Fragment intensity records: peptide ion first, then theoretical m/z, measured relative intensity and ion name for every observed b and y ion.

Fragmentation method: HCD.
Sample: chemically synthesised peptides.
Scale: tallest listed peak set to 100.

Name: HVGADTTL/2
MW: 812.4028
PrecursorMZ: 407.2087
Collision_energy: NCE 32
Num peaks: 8
132.1019 100 y1
233.1496 29 y2
237.1346 87 b2
294.1561 12 b3
365.1932 41 b4
480.2201 56 b5
581.2678 25 b6
682.3155 10 b7

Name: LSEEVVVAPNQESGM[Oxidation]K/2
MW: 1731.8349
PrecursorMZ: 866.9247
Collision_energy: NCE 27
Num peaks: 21
147.1128 2 y1
201.1234 4 b2
330.1660 4 b3
351.1697 2 y3
438.2017 6 y4
453.7029 1 y8^2+
459.2086 18 b4
489.2215 1 y9^2+
558.2770 30 b5
567.2443 3 y5
657.3454 33 b6
695.3029 2 y6
756.4138 11 b7
809.3458 1 y7
827.4509 8 b8
906.3986 96 y8
977.4357 100 y9
1076.5040 63 y10
1175.5725 46 y11
1274.6409 10 y12
1403.6835 2 y13

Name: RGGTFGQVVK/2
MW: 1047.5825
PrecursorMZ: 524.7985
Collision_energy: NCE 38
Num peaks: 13
147.1128 32 y1
246.1812 20 y2
260.1373 3 b5^2+
288.6481 12 b6^2+
345.2496 4 y3
352.6774 4 b7^2+
372.1990 8 b4
519.2674 22 b5
576.2889 24 b6
704.3475 100 b7
803.4158 43 b8
892.4887 1 y9
902.4843 10 b9

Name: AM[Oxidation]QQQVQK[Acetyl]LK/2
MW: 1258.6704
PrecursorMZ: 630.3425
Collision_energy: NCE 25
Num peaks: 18
147.1128 49 y1
219.0798 64 b2
260.1969 33 y2
347.1384 32 b3
430.3024 51 y3
475.1969 21 b4
500.7477 9 b8^2+
521.3062 51 y8^2+
558.3610 69 y4
594.8239 45 y9^2+
603.2555 21 b5
657.4294 66 y5
702.3239 26 b6
785.4880 72 y6
830.3825 15 b7
913.5466 51 y7
1000.4880 22 b8
1041.6051 100 y8